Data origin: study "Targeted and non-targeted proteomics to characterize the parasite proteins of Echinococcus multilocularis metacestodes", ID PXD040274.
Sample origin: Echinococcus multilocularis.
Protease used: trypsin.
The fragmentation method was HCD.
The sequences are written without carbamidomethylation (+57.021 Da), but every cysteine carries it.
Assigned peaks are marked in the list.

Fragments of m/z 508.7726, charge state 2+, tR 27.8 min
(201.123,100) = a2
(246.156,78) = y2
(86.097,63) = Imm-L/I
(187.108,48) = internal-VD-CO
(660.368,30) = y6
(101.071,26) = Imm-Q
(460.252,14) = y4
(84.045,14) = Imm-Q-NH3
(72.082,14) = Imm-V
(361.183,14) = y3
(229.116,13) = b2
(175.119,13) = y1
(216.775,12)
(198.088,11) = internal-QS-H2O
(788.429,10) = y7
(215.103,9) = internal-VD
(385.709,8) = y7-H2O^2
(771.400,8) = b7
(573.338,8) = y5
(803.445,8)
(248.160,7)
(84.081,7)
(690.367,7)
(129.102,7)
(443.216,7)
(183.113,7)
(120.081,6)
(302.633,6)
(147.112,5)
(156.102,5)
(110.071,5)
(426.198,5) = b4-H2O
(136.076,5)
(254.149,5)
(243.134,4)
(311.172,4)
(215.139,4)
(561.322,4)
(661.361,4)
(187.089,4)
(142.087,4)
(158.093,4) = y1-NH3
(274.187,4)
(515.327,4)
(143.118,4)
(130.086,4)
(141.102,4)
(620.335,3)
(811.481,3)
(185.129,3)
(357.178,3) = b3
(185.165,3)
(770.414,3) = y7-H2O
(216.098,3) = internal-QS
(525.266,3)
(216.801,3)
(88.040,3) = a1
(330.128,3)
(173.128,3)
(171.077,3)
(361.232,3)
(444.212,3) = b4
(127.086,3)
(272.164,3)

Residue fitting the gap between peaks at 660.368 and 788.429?
Gap 128.061: glutamine (Q), residue mass 128.059.

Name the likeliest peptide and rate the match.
{"DIQSIVDAR": 0.99}

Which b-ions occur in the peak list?
b2, b3, b4 and b7.

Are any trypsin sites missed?
No missed cleavages.

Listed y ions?
y1, y2, y3, y4, y5, y6 and y7.